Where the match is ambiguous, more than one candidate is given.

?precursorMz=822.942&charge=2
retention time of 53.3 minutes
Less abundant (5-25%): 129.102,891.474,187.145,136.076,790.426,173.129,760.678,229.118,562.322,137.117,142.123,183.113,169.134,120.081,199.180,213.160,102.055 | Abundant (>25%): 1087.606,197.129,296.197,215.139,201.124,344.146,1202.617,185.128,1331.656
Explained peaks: 102.055 (E immonium), 136.076 (Y immonium), 173.129 (int TV-CO), 183.113 (int TV-H2O), 185.128 (y1), 187.145 (a2), 197.129 (b2-H2O), 201.124 (int TV), 215.139 (b2), 229.118 (int VE), 296.197 (b3-H2O), 344.146 (int VED), 562.322 (y4), 790.426 (y6), 891.474 (y7), 1087.606 (y9), 1202.617 (y10), 1331.656 (y11)
Rank 1: LTVEDPVTVEYITR[Label:13C(6)15N(4)], probability 0.99
Chemical formula: C67[13C]6H119N13[15N]4O25
Monoisotopic mass: 1643.8646 Da
Intensity explained: 86%
Bonds covered: 8 of 13
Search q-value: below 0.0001
Observed mass: 1643.869 Da
Order taken from the database: L1-T2, P6-V7, V9-E10, Y11-T13

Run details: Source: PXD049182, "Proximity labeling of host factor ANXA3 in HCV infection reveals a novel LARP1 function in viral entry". The study looks for host proteins near annexin A3 (ANXA3) in hepatitis C virus-infected hepatoma cells, using BioID2 proximity labeling with SILAC quantification. ANXA3-BioID2 or BioID2-only cells, HCV-infected or uninfected, were biotin-labeled. SILAC-labeled Huh7.5 cells, biotin labeling, streptavidin pull-down of mixed light/heavy lysates, SDS-PAGE and in-gel trypsin digestion; nanoAcquity C18 60 min gradient, Q Exactive DDA top15 HCD. Experimental condition: organism: Homo sapiens; hepatitis C virus; strain: Huh7.5; material: cell lysate streptavidin pull-down; extract: biotinylated proteins, streptavidin enrichment, in-gel trypsin digest. Cleaved with trypsin. Acquisition: HCD on Q Exactive.